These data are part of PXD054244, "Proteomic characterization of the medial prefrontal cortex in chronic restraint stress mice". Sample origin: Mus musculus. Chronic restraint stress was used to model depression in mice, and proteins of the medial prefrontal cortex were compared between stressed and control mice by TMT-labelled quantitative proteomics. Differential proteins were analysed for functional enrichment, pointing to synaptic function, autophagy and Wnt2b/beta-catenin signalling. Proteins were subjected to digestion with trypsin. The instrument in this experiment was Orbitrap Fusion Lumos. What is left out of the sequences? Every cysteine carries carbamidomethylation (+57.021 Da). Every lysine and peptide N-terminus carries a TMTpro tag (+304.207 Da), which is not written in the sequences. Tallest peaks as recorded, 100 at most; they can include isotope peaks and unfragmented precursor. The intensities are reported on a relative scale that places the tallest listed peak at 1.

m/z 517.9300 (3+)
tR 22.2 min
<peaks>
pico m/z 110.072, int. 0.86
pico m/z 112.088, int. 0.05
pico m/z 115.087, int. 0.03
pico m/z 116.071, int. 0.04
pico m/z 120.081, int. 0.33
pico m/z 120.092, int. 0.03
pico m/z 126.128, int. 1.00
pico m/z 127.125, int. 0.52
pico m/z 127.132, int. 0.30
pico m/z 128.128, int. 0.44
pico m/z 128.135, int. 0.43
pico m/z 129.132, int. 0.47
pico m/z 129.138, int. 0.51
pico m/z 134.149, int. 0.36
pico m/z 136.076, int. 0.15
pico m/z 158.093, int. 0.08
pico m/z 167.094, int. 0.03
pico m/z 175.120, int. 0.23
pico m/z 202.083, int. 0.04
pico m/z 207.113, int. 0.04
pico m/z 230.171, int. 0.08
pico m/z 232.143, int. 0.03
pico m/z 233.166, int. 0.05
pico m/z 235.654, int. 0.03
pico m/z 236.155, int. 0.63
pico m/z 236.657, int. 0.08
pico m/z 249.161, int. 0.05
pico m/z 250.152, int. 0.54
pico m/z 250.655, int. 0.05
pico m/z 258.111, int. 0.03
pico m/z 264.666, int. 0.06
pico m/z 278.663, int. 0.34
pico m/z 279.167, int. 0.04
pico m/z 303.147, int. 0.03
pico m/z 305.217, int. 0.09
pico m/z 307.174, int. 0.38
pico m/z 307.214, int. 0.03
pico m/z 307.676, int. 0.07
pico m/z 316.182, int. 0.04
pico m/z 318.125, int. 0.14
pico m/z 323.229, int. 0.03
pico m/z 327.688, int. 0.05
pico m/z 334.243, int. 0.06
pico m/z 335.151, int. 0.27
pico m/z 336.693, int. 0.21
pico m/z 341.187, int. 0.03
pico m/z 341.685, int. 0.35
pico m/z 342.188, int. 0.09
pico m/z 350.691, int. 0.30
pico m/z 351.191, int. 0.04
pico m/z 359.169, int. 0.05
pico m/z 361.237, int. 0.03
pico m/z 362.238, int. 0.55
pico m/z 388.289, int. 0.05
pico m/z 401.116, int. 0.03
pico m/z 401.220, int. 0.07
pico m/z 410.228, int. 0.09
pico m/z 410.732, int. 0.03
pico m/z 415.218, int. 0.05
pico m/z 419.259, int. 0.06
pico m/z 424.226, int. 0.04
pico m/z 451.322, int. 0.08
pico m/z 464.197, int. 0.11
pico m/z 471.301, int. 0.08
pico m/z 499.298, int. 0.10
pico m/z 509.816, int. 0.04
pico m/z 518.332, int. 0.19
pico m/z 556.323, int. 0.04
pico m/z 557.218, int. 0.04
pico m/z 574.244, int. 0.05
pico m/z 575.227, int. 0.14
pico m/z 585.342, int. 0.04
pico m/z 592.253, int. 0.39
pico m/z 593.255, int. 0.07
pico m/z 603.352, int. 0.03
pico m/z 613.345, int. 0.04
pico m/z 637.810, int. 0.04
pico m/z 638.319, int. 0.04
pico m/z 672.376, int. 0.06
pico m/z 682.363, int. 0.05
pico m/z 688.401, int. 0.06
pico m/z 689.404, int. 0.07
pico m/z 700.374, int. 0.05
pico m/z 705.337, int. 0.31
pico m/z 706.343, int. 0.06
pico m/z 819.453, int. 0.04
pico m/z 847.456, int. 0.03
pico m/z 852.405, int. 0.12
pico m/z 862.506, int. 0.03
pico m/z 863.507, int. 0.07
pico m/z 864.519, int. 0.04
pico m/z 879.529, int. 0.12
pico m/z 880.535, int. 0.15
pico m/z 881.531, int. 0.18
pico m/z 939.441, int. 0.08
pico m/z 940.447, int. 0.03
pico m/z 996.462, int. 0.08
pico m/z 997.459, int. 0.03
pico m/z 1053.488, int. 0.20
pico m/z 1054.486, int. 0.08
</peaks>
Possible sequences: {"GHGGSFIQECR": "99%"}
Modifications: only the fixed ones | Elemental formula: C59[13C]7H103N19[15N]2O20S | Precursor error: +6.3 ppm | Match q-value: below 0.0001 | Protein match: Prickle-like protein 2 (Prickle2, Q80Y24) | Residues: 459-469 | Organism: Mus musculus | Precursor neutral mass: 1550.768 Da | Order not fixed by the main ion series: none
Peak identities:
110.072  immonium H
112.088  immonium R-NH3
120.081  immonium F
126.128  tag reporter
127.125  tag reporter
127.132  tag reporter
128.128  tag reporter
128.135  tag reporter
129.132  tag reporter
129.138  tag reporter
134.149  tag reporter
158.093  y1-NH3
175.120  y1
202.083  int. GGS
250.152  b2 2+
250.655  b2 2+ 13C
258.111  int. QE
278.663  b3 2+
279.167  b3 2+ 13C
305.217  cleaved tag
307.174  b4 2+
307.676  b4 2+ 13C
318.125  y2-NH3
334.243  a1
335.151  y2
341.685  b5-H2O 2+
342.188  b5-H2O 2+ 13C
350.691  b5 2+
351.191  b5 2+ 13C
362.238  b1
415.218  b6-H2O 2+
424.226  b6 2+
464.197  y3
471.301  a2
499.298  b2
556.323  b3
574.244  y4-H2O
575.227  y4-NH3
585.342  a4
592.253  y4
593.255  y4 13C
613.345  b4
672.376  a5
682.363  b5-H2O
700.374  b5
705.337  y5
706.343  y5 13C
852.405  y6
939.441  y7
940.447  y7 13C
996.462  y8
997.459  y8 13C
1053.488  y9
1054.486  y9 13C